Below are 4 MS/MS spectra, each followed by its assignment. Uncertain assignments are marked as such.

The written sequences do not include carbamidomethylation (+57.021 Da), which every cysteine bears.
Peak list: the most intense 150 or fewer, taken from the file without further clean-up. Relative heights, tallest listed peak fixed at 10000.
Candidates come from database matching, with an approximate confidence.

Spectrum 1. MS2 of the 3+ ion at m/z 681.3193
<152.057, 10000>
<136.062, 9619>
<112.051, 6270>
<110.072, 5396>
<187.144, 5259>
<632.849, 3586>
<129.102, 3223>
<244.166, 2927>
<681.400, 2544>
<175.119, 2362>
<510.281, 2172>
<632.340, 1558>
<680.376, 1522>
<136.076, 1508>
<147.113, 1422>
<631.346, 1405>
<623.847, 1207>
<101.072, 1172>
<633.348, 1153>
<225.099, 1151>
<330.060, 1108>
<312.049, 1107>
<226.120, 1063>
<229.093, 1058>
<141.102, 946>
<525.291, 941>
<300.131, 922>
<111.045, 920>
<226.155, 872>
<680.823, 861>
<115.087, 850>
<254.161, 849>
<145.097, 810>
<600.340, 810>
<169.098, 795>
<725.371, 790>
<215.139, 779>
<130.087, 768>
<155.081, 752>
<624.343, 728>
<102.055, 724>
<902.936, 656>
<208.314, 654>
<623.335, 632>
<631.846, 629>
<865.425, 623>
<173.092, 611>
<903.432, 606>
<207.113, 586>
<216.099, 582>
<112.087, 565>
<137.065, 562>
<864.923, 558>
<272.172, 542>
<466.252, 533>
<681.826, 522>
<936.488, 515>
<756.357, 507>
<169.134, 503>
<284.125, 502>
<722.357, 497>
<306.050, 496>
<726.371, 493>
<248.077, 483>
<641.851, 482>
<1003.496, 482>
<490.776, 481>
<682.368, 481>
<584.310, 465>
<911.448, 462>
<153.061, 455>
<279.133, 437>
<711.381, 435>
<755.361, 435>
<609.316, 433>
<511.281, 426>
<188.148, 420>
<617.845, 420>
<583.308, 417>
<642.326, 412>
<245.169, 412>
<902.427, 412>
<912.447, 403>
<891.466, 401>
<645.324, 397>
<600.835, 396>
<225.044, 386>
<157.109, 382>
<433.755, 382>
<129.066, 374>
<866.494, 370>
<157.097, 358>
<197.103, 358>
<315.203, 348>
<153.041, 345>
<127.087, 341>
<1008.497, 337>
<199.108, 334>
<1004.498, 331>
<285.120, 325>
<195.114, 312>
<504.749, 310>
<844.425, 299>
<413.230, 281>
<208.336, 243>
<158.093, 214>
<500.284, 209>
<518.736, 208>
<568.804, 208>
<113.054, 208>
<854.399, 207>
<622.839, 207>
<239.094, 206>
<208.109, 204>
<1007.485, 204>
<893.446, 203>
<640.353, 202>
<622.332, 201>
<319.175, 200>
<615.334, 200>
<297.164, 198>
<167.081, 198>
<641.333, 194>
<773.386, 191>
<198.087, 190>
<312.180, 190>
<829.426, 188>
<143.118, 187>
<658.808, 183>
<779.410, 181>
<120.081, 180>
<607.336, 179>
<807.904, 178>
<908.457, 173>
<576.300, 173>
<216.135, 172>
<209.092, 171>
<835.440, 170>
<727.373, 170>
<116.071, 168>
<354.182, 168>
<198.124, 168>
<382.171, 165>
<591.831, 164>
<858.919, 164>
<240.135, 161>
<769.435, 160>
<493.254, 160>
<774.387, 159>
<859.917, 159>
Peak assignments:
m/z 147.113: y1 +K
m/z 244.166: y2 +P
m/z 315.203: y3 +A
m/z 576.300: y6 +SSS
m/z 215.139: b2 +TL
m/z 711.381: b7
m/z 936.488: b9 +PQ
m/z 129.102: y1-H2O
m/z 130.087: y1-NH3
m/z 226.155: y2-H2O
m/z 645.324: y7-H3PO4
m/z 773.386: y8-H3PO4
m/z 844.425: y9-H3PO4
m/z 1007.485: y10-H3PO4
m/z 864.923: y17-H3PO4++
m/z 622.332: b6-H2O
m/z 187.144: a2
m/z 101.072: Q immonium
m/z 112.087: R-NH3 immonium
m/z 136.076: Y immonium
m/z 188.148: a2 M+1
m/z 245.169: y2 M+1
m/z 623.335: b6-H2O M+1
m/z 774.387: y8-H3PO4 M+1
m/z 865.425: y17-H3PO4++ M+1
m/z 1008.497: y10-H3PO4 M+1
Peptide call: TLDGRPAPQYAQS[Phospho]SSSAPK as its M+1 isotope
How sure: 0.40
Other contenders: TLDGRPAPQYAQSS[Phospho]SSAPK as its M+1 isotope, probability 0.20; TLDGRPAPQYAQSSS[Phospho]SAPK as its M+1 isotope, probability 0.15; TLDGRPAPQYAQSSSS[Phospho]APK as its M+1 isotope, probability 0.15
Positional isomers that this scan does not fully resolve.
From protein: SEP-domain-containing protein (NCU01100, Q1K877)
Residues: 73-91
Species: Neurospora crassa

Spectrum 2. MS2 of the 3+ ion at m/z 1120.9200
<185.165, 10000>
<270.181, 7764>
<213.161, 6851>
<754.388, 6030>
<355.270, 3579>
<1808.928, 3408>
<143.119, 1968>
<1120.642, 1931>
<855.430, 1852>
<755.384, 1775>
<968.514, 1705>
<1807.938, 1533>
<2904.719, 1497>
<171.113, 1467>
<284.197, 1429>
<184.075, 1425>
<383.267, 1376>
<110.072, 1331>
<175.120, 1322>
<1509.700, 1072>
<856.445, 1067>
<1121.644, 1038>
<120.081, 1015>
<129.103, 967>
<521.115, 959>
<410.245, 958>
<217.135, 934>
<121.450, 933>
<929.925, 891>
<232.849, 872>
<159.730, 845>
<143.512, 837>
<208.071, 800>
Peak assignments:
m/z 175.120: y1 +R
m/z 754.388: y6
m/z 855.430: y7 +T
m/z 968.514: y8 +L
m/z 1807.938: y16
m/z 213.161: b2 +VI
m/z 270.181: b3 +G
m/z 383.267: b4 +I
m/z 185.165: a2
m/z 355.270: a4
m/z 143.119: int(IG-CO)
m/z 171.113: int(IG)
m/z 284.197: int(IGI)
m/z 110.072: H immonium
m/z 120.081: F immonium
m/z 1808.928: y16 M+1
Peptide call: VIGILDWEMSTIGHPLSDLSNLLTPFYTAR as its M+1 isotope
How sure: 0.80
Other contenders: VIGILDWEMSTIGHPLSDLSN[Deamidated]LLTPFYTAR, probability 0.05
The extra dalton could be deamidation or an isotope peak.
From protein: Phosphotransferase enzyme family domain-containing protein (NCU00513, Q7SE60)
Residues: 234-263
Species: Neurospora crassa

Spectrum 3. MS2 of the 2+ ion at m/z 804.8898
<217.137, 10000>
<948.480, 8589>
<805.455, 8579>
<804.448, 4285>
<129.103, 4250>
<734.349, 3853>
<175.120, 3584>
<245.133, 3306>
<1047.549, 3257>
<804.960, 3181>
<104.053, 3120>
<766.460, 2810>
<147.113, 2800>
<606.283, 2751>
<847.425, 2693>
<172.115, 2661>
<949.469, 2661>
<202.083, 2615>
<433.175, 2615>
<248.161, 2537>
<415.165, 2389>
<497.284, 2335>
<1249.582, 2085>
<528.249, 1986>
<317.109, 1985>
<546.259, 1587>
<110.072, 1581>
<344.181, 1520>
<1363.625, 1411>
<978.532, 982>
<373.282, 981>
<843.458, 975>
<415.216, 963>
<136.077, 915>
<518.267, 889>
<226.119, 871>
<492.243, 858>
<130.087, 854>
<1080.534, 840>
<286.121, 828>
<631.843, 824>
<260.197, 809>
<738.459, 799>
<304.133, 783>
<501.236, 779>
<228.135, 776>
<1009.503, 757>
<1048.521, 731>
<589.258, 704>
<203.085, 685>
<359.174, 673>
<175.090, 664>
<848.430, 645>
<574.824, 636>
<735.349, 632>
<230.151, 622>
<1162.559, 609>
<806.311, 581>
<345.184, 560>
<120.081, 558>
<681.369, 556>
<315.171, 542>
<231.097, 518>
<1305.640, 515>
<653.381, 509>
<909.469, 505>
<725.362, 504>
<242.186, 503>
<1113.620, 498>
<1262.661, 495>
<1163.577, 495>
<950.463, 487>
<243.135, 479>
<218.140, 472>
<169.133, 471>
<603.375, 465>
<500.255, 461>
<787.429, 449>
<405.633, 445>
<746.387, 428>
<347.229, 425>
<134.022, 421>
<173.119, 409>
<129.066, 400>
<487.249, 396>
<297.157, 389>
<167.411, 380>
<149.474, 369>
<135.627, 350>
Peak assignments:
m/z 175.120: y1 +R
m/z 492.243: y4 +STE
m/z 606.283: y5 +N
m/z 734.349: y6 +Q
m/z 847.425: y7 +L
m/z 948.480: y8 +T
m/z 1047.549: y9 +V
m/z 1162.559: y10 +D
m/z 1249.582: y11 +S
m/z 1363.625: y12 +N
m/z 245.133: b2 +ML
m/z 359.174: b3 +N
m/z 589.258: y5-NH3
m/z 415.216: y7-H2O++
m/z 217.137: a2
m/z 202.083: int(NS)
m/z 228.135: int(LN)
m/z 231.097: int(TE)
m/z 317.109: int(NSD)
m/z 104.053: M immonium
m/z 203.085: int(NS) M+1
m/z 218.140: a2 M+1
m/z 735.349: y6 M+1
m/z 848.430: y7 M+1
Peptide call: MLNSDVTLQNSTER as its M+1 isotope
How sure: 0.99
Calculated mass: 1606.7621 Da
Share of listed intensity explained: 42%
Backbone bonds with an ion: 10 of 13
From protein: General negative regulator of transcription subunit 1 (NCU04766, Q7S687)
Residues: 917-930
Species: Neurospora crassa
Residues the ladder does not order: M1-L2, S11-E13

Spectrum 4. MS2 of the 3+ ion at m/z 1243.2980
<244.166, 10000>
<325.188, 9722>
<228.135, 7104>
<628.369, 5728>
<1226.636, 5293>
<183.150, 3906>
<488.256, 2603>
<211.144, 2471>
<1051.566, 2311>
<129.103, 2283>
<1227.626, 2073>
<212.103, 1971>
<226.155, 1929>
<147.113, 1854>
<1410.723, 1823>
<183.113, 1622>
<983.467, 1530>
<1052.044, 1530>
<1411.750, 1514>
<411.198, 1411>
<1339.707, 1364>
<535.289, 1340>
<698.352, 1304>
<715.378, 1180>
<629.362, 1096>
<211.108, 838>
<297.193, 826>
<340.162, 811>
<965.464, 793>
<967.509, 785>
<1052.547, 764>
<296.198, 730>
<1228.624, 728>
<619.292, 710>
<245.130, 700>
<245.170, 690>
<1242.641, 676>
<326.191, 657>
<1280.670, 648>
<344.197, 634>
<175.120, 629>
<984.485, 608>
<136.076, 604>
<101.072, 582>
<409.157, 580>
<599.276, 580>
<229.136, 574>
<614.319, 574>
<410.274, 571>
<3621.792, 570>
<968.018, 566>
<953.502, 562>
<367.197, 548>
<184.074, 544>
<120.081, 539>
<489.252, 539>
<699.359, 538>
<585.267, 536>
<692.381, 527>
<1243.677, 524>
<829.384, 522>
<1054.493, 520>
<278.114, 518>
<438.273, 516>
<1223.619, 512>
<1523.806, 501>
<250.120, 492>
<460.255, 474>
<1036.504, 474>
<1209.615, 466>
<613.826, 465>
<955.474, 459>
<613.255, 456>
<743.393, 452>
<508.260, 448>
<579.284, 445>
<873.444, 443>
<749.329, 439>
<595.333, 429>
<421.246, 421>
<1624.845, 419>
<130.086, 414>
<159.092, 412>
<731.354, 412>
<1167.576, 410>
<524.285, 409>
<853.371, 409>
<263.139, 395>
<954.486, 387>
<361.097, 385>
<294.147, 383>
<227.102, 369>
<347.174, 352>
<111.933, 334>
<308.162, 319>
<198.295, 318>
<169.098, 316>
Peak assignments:
m/z 147.113: y1 +K
m/z 244.166: y2 +P
m/z 628.369: y6
m/z 743.393: y7 +D
m/z 1226.636: y11
m/z 613.826: y11++
m/z 1339.707: y12 +L
m/z 967.509: y18++
m/z 1051.566: y20++ +PA
m/z 1223.619: y23++ +SQE
m/z 228.135: b2 +LN
m/z 325.188: b3 +P
m/z 438.273: b4 +L
m/z 715.378: b6 +NY
m/z 129.103: y1-H2O
m/z 130.086: y1-NH3
m/z 226.155: y2-H2O
m/z 1209.615: y11-NH3
m/z 211.108: b2-NH3
m/z 308.162: b3-NH3
m/z 421.246: b4-NH3
m/z 535.289: b5-NH3
m/z 698.352: b6-NH3
m/z 829.384: b7-NH3
m/z 297.193: a3
m/z 410.274: a4
m/z 1242.641: precursor+++
m/z 169.098: int(PA)
m/z 183.150: int(PL-CO)
m/z 211.144: int(PL)
m/z 212.103: int(NP)
m/z 227.102: int(EP)
m/z 250.120: int(NY-CO)
m/z 278.114: int(NY)
m/z 340.162: int(PNQ)
m/z 409.157: int(NYM)
m/z 411.198: int(APNQ)
m/z 524.285: int(PNQAI)
m/z 599.276: int(PTERD)
m/z 619.292: int(PLNYM)
m/z 101.072: Q immonium
m/z 120.081: F immonium
m/z 136.076: Y immonium
m/z 229.136: b2 M+1
m/z 245.170: y2 M+1
m/z 326.191: b3 M+1
m/z 699.359: b6-NH3 M+1
m/z 968.018: y18++ M+1
Peptide call: LNPLNYMFSSISQEPAPNQAIALPTERDPSSIPK as its M+2 isotope
How sure: 0.70
Other contenders: LNPLNYMFSSISQ[Deamidated]EPAPNQAIALPTERDPSSIPK as its M+1 isotope, probability 0.15
The extra dalton could be deamidation or an isotope peak.
From protein: Holocytochrome-c synthase (cyt-2, P14187)
Residues: 108-141
Species: Neurospora crassa

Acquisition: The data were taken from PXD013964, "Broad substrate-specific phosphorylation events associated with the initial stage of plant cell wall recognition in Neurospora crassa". Sample from Neurospora crassa. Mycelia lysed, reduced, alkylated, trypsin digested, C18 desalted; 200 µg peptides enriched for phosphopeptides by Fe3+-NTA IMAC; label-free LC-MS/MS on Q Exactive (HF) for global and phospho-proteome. The peptides result from digestion with trypsin.